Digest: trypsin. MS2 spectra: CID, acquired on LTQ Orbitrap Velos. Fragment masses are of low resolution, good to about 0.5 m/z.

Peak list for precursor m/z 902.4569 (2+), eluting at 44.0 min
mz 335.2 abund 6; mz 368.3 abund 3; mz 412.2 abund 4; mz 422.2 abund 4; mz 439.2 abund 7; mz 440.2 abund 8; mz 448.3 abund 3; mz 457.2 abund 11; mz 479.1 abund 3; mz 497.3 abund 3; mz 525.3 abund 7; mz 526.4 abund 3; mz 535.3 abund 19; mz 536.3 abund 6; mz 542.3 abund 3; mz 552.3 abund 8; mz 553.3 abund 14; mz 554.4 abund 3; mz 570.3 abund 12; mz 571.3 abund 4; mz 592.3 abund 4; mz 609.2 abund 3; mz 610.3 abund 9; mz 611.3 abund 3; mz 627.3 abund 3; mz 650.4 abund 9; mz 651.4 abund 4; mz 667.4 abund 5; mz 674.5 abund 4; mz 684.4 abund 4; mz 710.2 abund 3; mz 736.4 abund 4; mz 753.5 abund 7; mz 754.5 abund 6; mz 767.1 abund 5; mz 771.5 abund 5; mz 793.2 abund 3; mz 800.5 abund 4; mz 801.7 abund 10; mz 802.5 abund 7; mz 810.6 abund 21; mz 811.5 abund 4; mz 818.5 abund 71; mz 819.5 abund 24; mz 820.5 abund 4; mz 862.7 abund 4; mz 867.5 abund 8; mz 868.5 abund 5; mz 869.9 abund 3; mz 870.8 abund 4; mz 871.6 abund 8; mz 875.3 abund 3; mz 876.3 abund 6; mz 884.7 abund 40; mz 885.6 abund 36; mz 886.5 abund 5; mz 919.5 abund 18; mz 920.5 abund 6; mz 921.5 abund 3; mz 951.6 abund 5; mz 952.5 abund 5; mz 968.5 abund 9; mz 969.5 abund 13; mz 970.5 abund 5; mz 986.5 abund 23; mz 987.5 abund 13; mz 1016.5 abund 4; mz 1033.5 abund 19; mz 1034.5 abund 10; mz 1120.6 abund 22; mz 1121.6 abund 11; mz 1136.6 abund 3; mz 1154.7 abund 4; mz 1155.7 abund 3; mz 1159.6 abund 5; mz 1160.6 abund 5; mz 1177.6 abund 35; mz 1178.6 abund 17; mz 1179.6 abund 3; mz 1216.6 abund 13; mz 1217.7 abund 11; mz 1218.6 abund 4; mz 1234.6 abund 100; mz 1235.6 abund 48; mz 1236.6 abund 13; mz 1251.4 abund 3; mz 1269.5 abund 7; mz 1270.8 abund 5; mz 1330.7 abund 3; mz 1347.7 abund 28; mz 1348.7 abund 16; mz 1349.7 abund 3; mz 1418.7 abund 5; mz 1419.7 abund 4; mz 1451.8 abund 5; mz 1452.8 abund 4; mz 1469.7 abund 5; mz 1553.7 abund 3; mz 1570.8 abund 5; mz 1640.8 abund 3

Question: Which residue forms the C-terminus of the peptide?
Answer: Lysine, i.e. K.

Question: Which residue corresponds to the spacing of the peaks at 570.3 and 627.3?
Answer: The step is 57.0; glycine (G) has residue mass 57.0 and matches it.

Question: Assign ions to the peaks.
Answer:
mz,ion
335.2,y3
448.3,y4
535.3,y5
650.4,y6
818.5,y8
919.5,y9
1033.5,y10
1120.6,y11
1177.6,y12
1234.6,y13
1347.7,y14
1418.7,y15
810.6,y17++
457.2,b5
570.3,b6
627.3,b7
684.4,b8
771.5,b9
986.5,b11
1154.7,b13
1269.5,b14
1469.7,b16
1570.8,b17
800.5,y8-H2O
1016.5,y10-NH3
1159.6,y12-H2O
1160.6,y12-NH3
1216.6,y13-H2O
1330.7,y14-NH3
368.3,b4-H2O
439.2,b5-H2O
440.2,b5-NH3
552.3,b6-H2O
553.3,b6-NH3
610.3,b7-NH3
667.4,b8-NH3
753.5,b9-H2O
968.5,b11-H2O
969.5,b11-NH3
1136.6,b13-H2O
1451.8,b16-H2O
1553.7,b17-NH3
1640.8,b18-NH3
542.3,a6
536.3,y5 M+1
554.4,b6-NH3 M+1
571.3,b6 M+1
611.3,b7-NH3 M+1
651.4,y6 M+1
819.5,y8 M+1
920.5,y9 M+1
970.5,b11-NH3 M+1
987.5,b11 M+1
1034.5,y10 M+1
1121.6,y11 M+1
1155.7,b13 M+1
1178.6,y12 M+1
1217.7,y13-H2O M+1
1235.6,y13 M+1
1348.7,y14 M+1
1419.7,y15 M+1

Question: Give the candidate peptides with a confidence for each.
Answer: ALSNALGGSNTPADSLTSK (prob. 0.99)

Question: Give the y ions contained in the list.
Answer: y3, y4, y5, y6, y8, y9, y10, y11, y12, y13, y14, y15 and y17.

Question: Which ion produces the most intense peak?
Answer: m/z 1234.6 is labelled y13, which refers to the last 13 residues (GGSNTPADSLTSK), charge 1+.